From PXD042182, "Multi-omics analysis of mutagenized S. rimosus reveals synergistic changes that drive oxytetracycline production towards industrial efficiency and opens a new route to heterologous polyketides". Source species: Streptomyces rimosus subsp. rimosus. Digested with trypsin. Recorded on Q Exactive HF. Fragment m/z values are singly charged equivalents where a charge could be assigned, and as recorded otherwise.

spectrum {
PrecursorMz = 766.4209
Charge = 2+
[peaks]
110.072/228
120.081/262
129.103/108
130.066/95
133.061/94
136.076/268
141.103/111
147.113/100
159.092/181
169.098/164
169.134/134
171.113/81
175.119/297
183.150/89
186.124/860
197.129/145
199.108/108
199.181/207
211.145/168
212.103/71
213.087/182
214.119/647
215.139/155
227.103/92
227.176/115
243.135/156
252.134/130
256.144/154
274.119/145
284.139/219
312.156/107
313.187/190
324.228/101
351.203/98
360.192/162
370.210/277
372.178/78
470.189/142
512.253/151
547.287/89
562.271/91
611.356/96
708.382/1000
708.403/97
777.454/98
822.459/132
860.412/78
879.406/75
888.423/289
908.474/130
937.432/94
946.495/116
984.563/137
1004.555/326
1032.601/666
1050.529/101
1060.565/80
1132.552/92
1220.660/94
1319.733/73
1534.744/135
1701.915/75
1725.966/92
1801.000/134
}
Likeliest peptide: NVVGMPLLPVYMAK
Estimated confidence: probable, 90%
Molecular formula: C71H118N16O17S2
Monoisotopic mass: 1530.8302 Da
Mass error: -1.9 ppm
Share of listed intensity explained: 35%
Bond coverage: 6 of 13
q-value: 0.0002
Protein match: Cytochrome bc1 complex cytochrome b subunit (petB2, A0ABY3ZA91)
Protein positions: 255-268
Annotation: y1-H2O (129.10), imm(Y) (136.08), y1 (147.11), a2 (186.12), b2 (214.12), b3 (313.19), internal PLL (324.23), internal PVY (360.19), b4 (370.21), y4 (512.25), internal PVYMA (562.27), y6 (708.38)